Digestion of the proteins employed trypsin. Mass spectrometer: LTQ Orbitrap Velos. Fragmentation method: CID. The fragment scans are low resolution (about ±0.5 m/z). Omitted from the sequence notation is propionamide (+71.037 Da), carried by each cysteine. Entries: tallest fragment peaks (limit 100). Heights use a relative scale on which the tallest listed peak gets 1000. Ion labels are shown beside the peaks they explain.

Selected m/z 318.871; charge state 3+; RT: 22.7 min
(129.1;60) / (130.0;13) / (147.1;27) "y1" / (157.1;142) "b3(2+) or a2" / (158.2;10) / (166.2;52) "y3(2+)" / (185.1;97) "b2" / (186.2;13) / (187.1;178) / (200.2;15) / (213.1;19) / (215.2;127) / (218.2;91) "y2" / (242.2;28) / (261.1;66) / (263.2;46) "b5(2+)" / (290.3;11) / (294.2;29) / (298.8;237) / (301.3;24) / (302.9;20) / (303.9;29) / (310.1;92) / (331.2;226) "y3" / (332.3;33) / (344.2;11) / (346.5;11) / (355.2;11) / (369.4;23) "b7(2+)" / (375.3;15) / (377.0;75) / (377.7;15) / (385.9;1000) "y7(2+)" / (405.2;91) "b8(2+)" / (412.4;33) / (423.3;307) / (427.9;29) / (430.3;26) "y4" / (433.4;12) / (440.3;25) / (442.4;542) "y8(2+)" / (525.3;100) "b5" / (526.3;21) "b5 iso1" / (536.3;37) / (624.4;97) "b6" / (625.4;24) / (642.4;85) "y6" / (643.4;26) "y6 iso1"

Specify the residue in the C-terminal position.
K (lysine).

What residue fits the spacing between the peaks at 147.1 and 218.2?
The two peaks differ by 71.1; this matches alanine (A), residue mass 71.0.

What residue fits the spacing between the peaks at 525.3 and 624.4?
The step is 99.1; valine (V) has residue mass 99.1 and matches it.

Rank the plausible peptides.
ALKPDVLAK, 0.99

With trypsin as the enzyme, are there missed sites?
Count: 0.

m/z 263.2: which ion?
What appears at m/z 263.2 is b5(2+), namely the first 5 residues (ALKPD), charge 2+.

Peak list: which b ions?
b2, b5, b6, b7 and b8.